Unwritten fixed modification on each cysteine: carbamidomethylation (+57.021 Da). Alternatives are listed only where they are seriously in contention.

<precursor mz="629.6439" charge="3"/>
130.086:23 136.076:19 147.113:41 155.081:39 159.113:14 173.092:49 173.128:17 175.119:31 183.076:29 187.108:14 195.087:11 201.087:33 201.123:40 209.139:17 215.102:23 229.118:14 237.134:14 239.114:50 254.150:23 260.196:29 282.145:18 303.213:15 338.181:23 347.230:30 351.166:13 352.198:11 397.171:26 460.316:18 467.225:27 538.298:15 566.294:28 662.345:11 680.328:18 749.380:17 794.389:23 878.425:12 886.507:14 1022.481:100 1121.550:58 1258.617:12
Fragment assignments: y(1) +K (147.113), y(2) +L (260.196), y(3) +S (347.230), y(4) +L (460.316), y(6) +CE (749.380), y(7) +E (878.425), y(9) +GS (1022.481), y(10) +V (1121.550), y(11) +H (1258.617), y(12)^2+ +T (680.328), y(14)^2+ +DI (794.389), b(2) +EA (201.087), y(1)-NH3 (130.086), b(2)-H2O (183.076), b(3)-H2O (282.145), b(4)-H2O (397.171), a(2) (173.092), LS-CO internal (173.128), VD-CO internal (187.108), LS internal (201.123), HV-CO internal (209.139), VD internal (215.102), DI internal (229.118), HV internal (237.134), TH internal (239.114), THV internal (338.181), ITH internal (352.198), DITH internal (467.225)
Sequences that fit: {"EAVDITHVGSECELSLK": 0.99}
Molecular formula: C79H131N21O30S
Calculated mass: 1885.9091 Da
Precursor error: +0.4 ppm
Intensity explained: 77%
Cleavages seen: 12 of 16
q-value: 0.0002
Protein match: Uncharacterized protein (DPMN_118122, A0A9D4JN80)
Residues: 3344-3360
Precursor neutral mass: 1885.910 Da

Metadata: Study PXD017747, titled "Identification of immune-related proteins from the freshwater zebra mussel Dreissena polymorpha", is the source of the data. The sample originates from Dreissena polymorpha. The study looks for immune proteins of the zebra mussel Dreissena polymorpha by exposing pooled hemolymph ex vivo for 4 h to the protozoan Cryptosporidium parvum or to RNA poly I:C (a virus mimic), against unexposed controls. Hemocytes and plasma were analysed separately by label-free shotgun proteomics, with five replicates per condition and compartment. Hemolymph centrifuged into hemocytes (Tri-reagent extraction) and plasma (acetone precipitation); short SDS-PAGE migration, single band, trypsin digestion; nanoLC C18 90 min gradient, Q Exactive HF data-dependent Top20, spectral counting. Proteolysis: trypsin. Spectra were acquired on Q Exactive HF.